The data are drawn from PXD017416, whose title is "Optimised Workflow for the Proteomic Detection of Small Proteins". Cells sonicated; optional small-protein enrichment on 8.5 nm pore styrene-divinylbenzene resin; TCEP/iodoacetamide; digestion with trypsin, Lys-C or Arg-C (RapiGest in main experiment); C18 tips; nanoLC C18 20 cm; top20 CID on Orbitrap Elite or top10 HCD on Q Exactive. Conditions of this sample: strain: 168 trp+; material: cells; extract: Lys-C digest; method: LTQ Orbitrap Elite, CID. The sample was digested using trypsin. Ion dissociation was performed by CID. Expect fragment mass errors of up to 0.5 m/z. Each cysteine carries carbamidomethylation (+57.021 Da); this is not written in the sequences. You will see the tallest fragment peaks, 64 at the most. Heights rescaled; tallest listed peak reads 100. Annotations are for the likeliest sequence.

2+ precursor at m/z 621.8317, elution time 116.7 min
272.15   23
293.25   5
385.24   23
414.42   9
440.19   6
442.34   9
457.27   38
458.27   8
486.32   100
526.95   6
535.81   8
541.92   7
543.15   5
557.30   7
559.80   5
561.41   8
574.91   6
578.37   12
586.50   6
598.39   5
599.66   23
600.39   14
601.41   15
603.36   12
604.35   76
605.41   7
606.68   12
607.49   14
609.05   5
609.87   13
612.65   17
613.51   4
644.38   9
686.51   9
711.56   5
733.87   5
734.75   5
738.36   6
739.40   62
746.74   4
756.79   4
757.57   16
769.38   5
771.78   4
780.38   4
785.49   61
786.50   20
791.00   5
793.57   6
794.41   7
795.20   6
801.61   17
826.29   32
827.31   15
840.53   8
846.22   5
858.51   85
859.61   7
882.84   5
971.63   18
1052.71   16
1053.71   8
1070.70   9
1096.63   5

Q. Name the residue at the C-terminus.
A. Lysine, symbol K.

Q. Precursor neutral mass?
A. 1241.649 Da. Working: subtract the proton mass 1.00728 from the m/z, then multiply by 2.

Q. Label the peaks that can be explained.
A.
486.32: y4
858.51: y8
739.40: b7-H2O
272.15: b2
385.24: b3
971.63: y9
801.61: y7
1052.71: y10-H2O
757.57: b7
442.34: b4
686.51: y6
644.38: b6
1070.70: y10
840.53: y8-H2O
859.61: y8 iso1
557.30: b5
1096.63: b10

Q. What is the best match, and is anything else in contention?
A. [+43.0058]-EVLGDSLPELK (good)

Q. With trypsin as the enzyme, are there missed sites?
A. None present.

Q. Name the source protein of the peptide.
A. Ribonuclease PH (rph, P28619), residues 235 to 245.

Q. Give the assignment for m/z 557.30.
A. The peak at m/z 557.30 belongs to b5, i.e. the first 5 residues (EVLGD), charge 1+.

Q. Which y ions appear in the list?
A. y4, y6, y7, y8, y9 and y10.